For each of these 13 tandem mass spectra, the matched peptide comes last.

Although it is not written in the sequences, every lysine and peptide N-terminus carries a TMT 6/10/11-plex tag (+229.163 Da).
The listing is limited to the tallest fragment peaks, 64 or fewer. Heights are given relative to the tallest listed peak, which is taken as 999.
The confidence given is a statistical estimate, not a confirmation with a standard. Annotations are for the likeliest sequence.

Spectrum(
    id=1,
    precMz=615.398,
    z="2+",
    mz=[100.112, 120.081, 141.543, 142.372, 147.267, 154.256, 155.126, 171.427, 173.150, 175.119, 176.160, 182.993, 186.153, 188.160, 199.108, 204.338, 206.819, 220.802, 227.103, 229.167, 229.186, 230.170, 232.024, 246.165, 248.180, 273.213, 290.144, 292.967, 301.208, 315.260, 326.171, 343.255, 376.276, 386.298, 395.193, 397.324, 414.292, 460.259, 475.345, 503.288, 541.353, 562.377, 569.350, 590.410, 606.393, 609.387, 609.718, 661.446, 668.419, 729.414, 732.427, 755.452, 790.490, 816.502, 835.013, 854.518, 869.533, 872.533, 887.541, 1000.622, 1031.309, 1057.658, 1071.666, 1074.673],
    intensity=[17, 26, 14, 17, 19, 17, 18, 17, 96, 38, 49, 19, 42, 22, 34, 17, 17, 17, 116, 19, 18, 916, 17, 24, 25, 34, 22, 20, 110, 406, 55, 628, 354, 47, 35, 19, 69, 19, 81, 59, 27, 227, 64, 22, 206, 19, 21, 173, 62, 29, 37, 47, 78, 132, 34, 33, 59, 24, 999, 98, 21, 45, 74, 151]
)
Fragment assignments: 376.276 = y1 +K | 475.345 = y2 +V | 562.377 = y3 +S | 661.446 = y4 +V | 790.490 = y5 +E | 887.541 = y6 +P | 343.255 = b1 +L | 569.350 = b3 +PE | 668.419 = b4 +V | 755.452 = b5 +S | 854.518 = b6 +V | 869.533 = y6-H2O | 315.260 = a1 | 541.353 = a3 | 606.393 = parent-H2O++ | 199.108 = int. PE-CO | 227.103 = int. PE | 326.171 = int. PEV | 230.170 = tag ion
Candidate: LPEVSVK
Estimated confidence: 99%

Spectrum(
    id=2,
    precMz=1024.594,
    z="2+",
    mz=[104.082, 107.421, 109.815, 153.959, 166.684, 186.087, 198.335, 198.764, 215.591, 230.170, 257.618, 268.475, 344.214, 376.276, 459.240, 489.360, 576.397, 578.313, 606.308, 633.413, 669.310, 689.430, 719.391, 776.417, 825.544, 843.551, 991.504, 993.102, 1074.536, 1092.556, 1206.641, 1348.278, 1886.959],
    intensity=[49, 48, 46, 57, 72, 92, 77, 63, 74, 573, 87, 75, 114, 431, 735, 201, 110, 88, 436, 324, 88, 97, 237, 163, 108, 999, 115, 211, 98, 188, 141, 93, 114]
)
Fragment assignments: 376.276 = y1 +K | 489.360 = y2 +L | 576.397 = y3 +S | 633.413 = y4 +G | 843.551 = y6 +PL | 344.214 = b1 +N | 459.240 = b2 +D | 606.308 = b3 +F | 719.391 = b4 +I | 776.417 = b5 +G | 991.504 = b7 +QS | 1092.556 = b8 +T | 825.544 = y6-H2O | 1074.536 = b8-H2O | 578.313 = a3 | 186.087 = int. GQ | 230.170 = tag ion
Candidate: NDFIGQSTIPLGSLK
Estimated confidence: 99%

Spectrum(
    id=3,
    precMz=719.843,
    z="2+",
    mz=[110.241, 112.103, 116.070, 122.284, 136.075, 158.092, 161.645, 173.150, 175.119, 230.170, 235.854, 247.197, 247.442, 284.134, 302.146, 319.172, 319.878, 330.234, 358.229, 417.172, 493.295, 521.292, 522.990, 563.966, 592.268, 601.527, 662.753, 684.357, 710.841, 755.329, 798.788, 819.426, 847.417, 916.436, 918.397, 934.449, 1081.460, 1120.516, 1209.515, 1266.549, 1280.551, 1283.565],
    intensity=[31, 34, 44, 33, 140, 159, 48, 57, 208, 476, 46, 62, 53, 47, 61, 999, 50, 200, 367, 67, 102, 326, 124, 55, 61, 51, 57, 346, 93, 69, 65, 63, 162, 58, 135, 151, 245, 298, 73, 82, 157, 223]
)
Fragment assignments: 175.119 = y1 +R | 319.172 = y3 +GS | 592.268 = y6 +SAD | 755.329 = y7 +Y | 918.397 = y8 +Y | 1081.460 = y9 +Y | 358.229 = b1 +Q | 521.292 = b2 +Y | 684.357 = b3 +Y | 847.417 = b4 +Y | 934.449 = b5 +S | 1120.516 = b7 +AD | 158.092 = y1-NH3 | 302.146 = y3-NH3 | 417.172 = y4-NH3 | 916.436 = b5-H2O | 330.234 = a1 | 493.295 = a2 | 819.426 = a4 | 710.841 = parent-H2O++ | 136.075 = imm. Y | 230.170 = tag ion
Candidate: QYYYSADGSR
Estimated confidence: 99%

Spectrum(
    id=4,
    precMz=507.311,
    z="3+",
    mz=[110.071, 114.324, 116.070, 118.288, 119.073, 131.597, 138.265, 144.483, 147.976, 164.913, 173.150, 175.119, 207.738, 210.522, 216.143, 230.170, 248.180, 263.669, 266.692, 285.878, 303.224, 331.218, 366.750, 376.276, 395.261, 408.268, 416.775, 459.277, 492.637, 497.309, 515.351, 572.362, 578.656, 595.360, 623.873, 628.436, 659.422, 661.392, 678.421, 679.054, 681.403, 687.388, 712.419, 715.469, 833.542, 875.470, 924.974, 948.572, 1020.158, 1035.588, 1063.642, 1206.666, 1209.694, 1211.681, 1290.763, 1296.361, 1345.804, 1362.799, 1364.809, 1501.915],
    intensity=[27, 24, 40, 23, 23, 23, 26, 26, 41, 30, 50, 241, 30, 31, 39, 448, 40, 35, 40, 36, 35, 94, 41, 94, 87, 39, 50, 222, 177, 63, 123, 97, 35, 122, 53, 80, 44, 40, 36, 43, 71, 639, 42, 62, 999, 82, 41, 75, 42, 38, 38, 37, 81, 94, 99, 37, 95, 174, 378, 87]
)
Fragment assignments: 175.119 = y1 +R | 266.692 = y2++ +K | 366.750 = y4++ +SL | 833.542 = y5 +T | 948.572 = y6 +D | 595.360 = y8++ +QL | 331.218 = b1 +T | 459.277 = b2 +Q | 572.362 = b3 +L | 687.388 = b4 +D | 875.470 = b6 +TS | 1345.804 = b8 +LK | 515.351 = y2-NH3 | 628.436 = y3-NH3 | 715.469 = y4-NH3 | 408.268 = y5-H2O++ | 303.224 = a1 | 230.170 = tag ion
Candidate: TQLDTSLKR
Estimated confidence: 99%

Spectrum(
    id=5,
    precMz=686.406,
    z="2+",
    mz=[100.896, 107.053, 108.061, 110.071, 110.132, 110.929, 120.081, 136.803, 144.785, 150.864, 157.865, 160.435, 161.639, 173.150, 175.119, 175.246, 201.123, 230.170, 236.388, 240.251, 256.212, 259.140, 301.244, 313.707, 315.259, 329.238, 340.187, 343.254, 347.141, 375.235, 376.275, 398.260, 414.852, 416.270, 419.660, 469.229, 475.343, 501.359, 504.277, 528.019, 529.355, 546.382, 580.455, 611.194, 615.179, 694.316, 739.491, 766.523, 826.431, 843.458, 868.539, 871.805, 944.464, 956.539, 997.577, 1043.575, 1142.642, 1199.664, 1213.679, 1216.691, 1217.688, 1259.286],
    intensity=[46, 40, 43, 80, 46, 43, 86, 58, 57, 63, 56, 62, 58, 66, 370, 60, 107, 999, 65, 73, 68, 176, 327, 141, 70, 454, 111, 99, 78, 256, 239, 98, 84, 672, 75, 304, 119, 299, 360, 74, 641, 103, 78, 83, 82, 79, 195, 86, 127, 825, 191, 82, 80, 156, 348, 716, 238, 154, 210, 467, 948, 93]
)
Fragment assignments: 175.119 = y1 +R | 375.235 = y3 +VT | 504.277 = y4 +E | 843.458 = y7 +PIE | 956.539 = y8 +I | 1043.575 = y9 +S | 329.238 = b1 +V | 416.270 = b2 +S | 529.355 = b3 +I | 739.491 = b5 +PI | 868.539 = b6 +E | 997.577 = b7 +E | 259.140 = y2-NH3 | 826.431 = y7-NH3 | 398.260 = b2-H2O | 301.244 = a1 | 501.359 = a3 | 201.123 = int. SI | 340.187 = int. PIE | 469.229 = int. PIEE | 230.170 = tag ion
Candidate: VSIPIEEVTR
Estimated confidence: 99%

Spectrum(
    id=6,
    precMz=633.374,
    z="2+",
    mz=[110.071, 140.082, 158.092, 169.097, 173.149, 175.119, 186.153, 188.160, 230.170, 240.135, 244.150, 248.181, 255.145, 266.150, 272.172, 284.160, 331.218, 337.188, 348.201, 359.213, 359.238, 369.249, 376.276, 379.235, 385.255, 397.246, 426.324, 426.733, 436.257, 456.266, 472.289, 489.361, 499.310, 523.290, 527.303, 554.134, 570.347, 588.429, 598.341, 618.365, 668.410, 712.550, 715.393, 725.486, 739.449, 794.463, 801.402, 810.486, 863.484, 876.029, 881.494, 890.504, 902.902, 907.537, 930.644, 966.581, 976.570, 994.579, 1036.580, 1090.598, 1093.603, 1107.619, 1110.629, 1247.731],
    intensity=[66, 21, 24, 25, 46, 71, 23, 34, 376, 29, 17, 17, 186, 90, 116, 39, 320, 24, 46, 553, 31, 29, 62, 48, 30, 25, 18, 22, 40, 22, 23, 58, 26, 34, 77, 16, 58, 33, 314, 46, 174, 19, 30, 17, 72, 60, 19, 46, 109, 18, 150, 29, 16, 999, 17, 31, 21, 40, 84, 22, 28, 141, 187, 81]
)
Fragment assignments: 175.119 = y1 +R | 272.172 = y2 +P | 385.255 = y3 +I | 472.289 = y4 +S | 668.410 = y6 +PV | 739.449 = y7 +A | 810.486 = y8 +A | 907.537 = y9 +P | 359.213 = b1 +E | 456.266 = b2 +P | 527.303 = b3 +A | 598.341 = b4 +A | 794.463 = b6 +PV | 881.494 = b7 +S | 994.579 = b8 +I | 158.092 = y1-NH3 | 255.145 = y2-NH3 | 890.504 = y9-NH3 | 863.484 = b7-H2O | 976.570 = b8-H2O | 331.218 = a1 | 499.310 = a3 | 570.347 = a4 | 966.581 = a8 | 169.097 = int. PA | 240.135 = int. PAA | 266.150 = int. PVS-H2O | 284.160 = int. PVS | 337.188 = int. PAAP | 397.246 = int. PVSI | 436.257 = int. PAAPV | 523.290 = int. PAAPVS | 230.170 = tag ion
Candidate: EPAAPVSIPR
Estimated confidence: 99%

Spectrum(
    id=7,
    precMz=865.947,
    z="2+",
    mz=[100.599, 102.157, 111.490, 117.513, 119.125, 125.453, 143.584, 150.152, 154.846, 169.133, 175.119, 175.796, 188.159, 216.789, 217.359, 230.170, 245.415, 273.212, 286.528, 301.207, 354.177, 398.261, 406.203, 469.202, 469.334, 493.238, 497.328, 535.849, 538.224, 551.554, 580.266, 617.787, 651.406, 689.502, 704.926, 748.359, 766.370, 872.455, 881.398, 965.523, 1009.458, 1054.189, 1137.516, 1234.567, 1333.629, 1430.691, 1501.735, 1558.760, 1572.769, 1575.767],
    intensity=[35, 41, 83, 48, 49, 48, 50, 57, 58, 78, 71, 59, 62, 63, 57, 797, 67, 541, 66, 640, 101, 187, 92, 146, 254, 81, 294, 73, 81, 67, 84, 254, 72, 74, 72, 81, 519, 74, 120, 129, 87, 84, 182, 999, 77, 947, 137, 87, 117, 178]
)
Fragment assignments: 175.119 = y1 +R | 406.203 = y4 +GSS | 493.238 = y5 +S | 580.266 = y6 +S | 766.370 = y8 +SV | 881.398 = y9 +D | 1009.458 = y10 +Q | 1137.516 = y12 +GA | 1234.567 = y13 +P | 617.787 = y13++ | 1333.629 = y14 +V | 1430.691 = y15 +P | 301.207 = b1 +A | 398.261 = b2 +P | 497.328 = b3 +V | 651.406 = b5 +PG | 965.523 = b8 +AQD | 748.359 = y8-H2O | 273.212 = a1 | 469.334 = a3 | 354.177 = int. PGAQ | 469.202 = int. PGAQD | 230.170 = tag ion
Candidate: APVPGAQDSVSSGSSR
Estimated confidence: 99%

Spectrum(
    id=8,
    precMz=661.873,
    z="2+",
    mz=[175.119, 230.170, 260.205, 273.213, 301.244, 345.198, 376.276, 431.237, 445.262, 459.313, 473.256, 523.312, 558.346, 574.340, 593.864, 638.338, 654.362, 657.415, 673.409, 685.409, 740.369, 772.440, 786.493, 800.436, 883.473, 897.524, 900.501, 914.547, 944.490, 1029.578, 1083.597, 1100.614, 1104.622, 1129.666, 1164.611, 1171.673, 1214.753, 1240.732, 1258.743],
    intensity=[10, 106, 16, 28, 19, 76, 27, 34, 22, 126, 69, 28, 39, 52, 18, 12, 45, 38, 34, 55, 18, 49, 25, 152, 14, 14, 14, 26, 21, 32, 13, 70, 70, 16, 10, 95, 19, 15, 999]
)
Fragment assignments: 376.276 = y1 +K | 523.312 = y2 +M(ox) | 638.338 = y3 +D | 345.198 = b1 +D | 473.256 = b2 +Q | 685.409 = b4 +LV | 800.436 = b5 +D | 459.313 = y2-CH4SO | 574.340 = y3-CH4SO | 673.409 = y4-CH4SO | 786.493 = y5-CH4SO | 914.547 = y6-CH4SO | 883.473 = b6-CH4SO | 445.262 = a2 | 558.346 = a3 | 657.415 = a4 | 772.440 = a5 | 230.170 = tag ion
Candidate: DQLVDM(ox)K
Estimated confidence: 99%

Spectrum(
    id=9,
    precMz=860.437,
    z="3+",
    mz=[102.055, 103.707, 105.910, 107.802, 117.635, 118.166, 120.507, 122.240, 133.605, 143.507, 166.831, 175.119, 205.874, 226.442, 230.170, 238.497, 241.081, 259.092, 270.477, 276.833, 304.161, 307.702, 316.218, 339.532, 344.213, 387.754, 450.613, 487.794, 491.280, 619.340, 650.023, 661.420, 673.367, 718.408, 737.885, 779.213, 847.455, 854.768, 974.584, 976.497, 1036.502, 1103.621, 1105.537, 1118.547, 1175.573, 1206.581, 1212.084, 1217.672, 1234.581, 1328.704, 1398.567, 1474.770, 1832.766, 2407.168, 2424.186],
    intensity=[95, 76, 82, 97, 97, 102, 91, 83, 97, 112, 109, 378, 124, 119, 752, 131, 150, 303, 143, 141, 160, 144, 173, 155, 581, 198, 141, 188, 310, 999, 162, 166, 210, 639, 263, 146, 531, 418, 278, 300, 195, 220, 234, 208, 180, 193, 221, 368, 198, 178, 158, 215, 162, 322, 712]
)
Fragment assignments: 175.119 = y1 +R | 304.161 = y2 +E | 661.420 = y3 +K | 387.754 = y4++ +L | 974.584 = y6 +AE | 487.794 = y6++ | 1103.621 = y7 +E | 1217.672 = y8 +N | 673.367 = y9++ +Q | 1474.770 = y10 +E | 737.885 = y10++ | 1118.547 = y16++ | 344.213 = b1 +N | 491.280 = b2 +F | 619.340 = b3 +Q | 718.408 = b4 +V | 847.455 = b5 +E | 976.497 = b6 +E | 1105.537 = b7 +E | 1234.581 = b8 +E | 1328.704 = y9-NH3 | 1036.502 = y15-NH3++ | 316.218 = a1 | 1206.581 = a8 | 854.768 = parent-NH3+++ | 241.081 = int. EE-H2O | 259.092 = int. EE | 102.055 = imm. E | 230.170 = tag ion
Candidate: NFQVEEEEQNEAELKER
Estimated confidence: 99%

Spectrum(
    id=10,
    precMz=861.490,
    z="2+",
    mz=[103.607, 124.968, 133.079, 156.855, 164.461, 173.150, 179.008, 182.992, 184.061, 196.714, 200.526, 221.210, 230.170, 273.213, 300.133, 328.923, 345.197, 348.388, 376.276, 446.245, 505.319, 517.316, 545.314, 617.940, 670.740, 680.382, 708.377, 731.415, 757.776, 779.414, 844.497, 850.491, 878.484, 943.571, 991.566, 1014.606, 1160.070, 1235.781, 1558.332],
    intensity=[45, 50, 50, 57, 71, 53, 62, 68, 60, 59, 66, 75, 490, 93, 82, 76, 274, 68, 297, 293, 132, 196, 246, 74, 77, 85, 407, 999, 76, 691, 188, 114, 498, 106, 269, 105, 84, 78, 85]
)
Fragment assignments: 376.276 = y1 +K | 505.319 = y2 +E | 731.415 = y4 +PE | 844.497 = y5 +I | 943.571 = y6 +V | 1014.606 = y7 +A | 345.197 = b1 +D | 446.245 = b2 +T | 545.314 = b3 +V | 708.377 = b4 +Y | 779.414 = b5 +A | 878.484 = b6 +V | 991.566 = b7 +I | 517.316 = a3 | 680.382 = a4 | 850.491 = a6 | 230.170 = tag ion
Candidate: DTVYAVIPEEK
Estimated confidence: 99%

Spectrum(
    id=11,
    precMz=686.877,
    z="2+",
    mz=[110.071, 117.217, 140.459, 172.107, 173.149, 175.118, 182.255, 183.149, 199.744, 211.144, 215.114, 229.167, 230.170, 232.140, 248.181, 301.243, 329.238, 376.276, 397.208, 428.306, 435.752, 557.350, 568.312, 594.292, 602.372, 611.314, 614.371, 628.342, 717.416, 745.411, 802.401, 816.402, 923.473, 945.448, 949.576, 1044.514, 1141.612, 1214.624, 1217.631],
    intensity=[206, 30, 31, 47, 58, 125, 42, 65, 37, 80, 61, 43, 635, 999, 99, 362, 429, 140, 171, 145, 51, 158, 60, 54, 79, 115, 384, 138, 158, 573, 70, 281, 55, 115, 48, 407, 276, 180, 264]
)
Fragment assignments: 175.118 = y1 +R | 232.140 = y2 +G | 628.342 = y6 | 816.402 = y8 +GM | 945.448 = y9 +E | 1044.514 = y10 +V | 329.238 = b1 +V | 428.306 = b2 +V | 557.350 = b3 +E | 614.371 = b4 +G | 745.411 = b5 +M | 1141.612 = b9 | 215.114 = y2-NH3 | 611.314 = y6-NH3 | 301.243 = a1 | 717.416 = a5 | 183.149 = int. PL-CO | 211.144 = int. PL | 397.208 = int. PLAD | 230.170 = tag ion
Candidate: VVEGMPLADGR
Estimated confidence: 99%

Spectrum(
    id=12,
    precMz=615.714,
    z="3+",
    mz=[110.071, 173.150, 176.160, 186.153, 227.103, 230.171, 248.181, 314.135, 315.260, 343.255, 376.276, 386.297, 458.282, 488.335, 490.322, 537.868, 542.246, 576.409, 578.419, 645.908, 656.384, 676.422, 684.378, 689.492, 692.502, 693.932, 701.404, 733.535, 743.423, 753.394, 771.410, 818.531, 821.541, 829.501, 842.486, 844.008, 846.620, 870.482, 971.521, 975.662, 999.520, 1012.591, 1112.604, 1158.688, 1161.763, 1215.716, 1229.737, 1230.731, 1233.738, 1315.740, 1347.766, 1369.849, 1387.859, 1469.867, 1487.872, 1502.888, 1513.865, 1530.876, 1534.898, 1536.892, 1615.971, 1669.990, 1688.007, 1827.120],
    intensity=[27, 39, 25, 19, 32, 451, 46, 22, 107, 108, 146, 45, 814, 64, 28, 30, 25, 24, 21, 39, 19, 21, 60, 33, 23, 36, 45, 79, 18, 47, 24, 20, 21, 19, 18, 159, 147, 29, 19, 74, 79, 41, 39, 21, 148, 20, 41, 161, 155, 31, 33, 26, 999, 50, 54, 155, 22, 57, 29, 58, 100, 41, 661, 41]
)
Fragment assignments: 376.276 = y1 +K | 733.535 = y2 +K | 846.620 = y3 +I | 975.662 = y4 +E | 488.335 = y4++ | 537.868 = y5++ +V | 1161.763 = y6 +S | 645.908 = y7++ +E | 1387.859 = y8 +P | 1502.888 = y9 +D | 343.255 = b1 +L | 458.282 = b2 +D | 684.378 = b4 +PE | 771.410 = b5 +S | 870.482 = b6 +V | 999.520 = b7 +E | 1112.604 = b8 +I | 1469.867 = b9 +K | 1369.849 = y8-H2O | 753.394 = b5-H2O | 315.260 = a1 | 656.384 = a4 | 842.486 = a6 | 971.521 = a7 | 227.103 = int. PE | 314.135 = int. PES | 542.246 = int. PESVE | 230.171 = tag ion
Candidate: LDPESVEIKK
Estimated confidence: 99%

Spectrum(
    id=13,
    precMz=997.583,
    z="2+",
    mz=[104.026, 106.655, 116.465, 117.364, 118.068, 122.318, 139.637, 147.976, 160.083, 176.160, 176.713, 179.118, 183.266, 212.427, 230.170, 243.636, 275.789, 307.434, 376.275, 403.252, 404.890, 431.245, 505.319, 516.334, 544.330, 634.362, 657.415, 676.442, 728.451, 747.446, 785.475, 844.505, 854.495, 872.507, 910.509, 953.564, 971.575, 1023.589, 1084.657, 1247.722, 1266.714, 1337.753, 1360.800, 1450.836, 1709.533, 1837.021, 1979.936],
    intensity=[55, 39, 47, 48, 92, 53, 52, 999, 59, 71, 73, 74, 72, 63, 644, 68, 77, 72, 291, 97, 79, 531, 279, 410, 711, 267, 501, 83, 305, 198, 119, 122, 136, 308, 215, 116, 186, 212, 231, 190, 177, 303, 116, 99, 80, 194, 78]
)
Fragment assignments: 376.275 = y1 +K | 505.319 = y2 +E | 634.362 = y3 +E | 747.446 = y4 +I | 910.509 = y5 +Y | 1023.589 = y6 +L | 1266.714 = y9 +GSV | 1337.753 = y10 +A | 1450.836 = y11 +I | 431.245 = b2 +SN | 544.330 = b3 +L | 657.415 = b4 +I | 728.451 = b5 +A | 785.475 = b6 +G | 872.507 = b7 +S | 971.575 = b8 +V | 1084.657 = b9 +L | 1247.722 = b10 +Y | 1360.800 = b11 +I | 854.495 = b7-H2O | 953.564 = b8-H2O | 403.252 = a2 | 516.334 = a3 | 844.505 = a7 | 230.170 = tag ion
Candidate: SNLIAGSVLYIEEK
Estimated confidence: 99%

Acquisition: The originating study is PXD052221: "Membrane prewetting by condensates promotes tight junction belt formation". Sampled organism(s): Canis lupus familiaris. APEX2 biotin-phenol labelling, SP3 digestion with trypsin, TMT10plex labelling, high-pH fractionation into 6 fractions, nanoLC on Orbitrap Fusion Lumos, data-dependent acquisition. Protease used: trypsin. Source instrument: Orbitrap Fusion Lumos.